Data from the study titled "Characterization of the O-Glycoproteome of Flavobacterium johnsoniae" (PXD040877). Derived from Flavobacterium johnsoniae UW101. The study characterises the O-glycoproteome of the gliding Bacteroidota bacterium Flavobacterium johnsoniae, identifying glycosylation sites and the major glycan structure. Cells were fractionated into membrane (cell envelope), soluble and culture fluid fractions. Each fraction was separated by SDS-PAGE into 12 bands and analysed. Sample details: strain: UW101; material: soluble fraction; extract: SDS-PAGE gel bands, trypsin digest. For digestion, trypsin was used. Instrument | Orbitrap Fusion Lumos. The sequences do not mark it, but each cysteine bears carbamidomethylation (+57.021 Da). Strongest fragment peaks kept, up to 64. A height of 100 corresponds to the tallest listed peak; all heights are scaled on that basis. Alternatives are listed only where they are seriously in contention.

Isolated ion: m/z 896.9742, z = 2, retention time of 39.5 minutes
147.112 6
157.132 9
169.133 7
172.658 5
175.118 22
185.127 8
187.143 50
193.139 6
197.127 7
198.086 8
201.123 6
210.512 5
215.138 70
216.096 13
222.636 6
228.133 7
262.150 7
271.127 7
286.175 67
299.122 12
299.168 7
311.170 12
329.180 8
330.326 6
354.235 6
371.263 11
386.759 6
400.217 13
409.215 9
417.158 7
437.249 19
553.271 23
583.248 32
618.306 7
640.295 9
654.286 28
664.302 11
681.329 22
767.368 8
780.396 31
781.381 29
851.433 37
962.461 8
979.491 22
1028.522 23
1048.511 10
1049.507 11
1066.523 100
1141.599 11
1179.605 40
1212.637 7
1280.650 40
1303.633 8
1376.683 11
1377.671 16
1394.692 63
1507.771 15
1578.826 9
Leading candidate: TLAINTLSQAVQGSFSR (0.99)
Elemental formula: C77H129N23O26 | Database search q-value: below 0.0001 | Neutral mass: 1791.934 Da
Explained peaks: 157.132 LA-CO internal; 175.118 y1; 185.127 LA internal; 187.143 a2; 197.127 b2-H2O; 198.086 NT-H2O internal; 201.123 LS internal; 215.138 b2; 216.096 NT internal; 228.133 IN internal; 262.150 y2; 286.175 b3; 299.168 AIN internal; 311.170 INT-H2O internal; 329.180 INT internal; 400.217 AINT internal; 409.215 y3; 553.271 y5; 664.302 y6-NH3; 681.329 y6; 780.396 y7; 851.433 y8; 962.461 y9-NH3; 979.491 y9; 1048.511 y10-H2O; 1049.507 y10-H2O isotope; 1066.523 y10; 1179.605 y11; 1280.650 y12; 1376.683 y13-H2O; 1377.671 y13-NH3; 1394.692 y13; 1507.771 y14; 1578.826 y15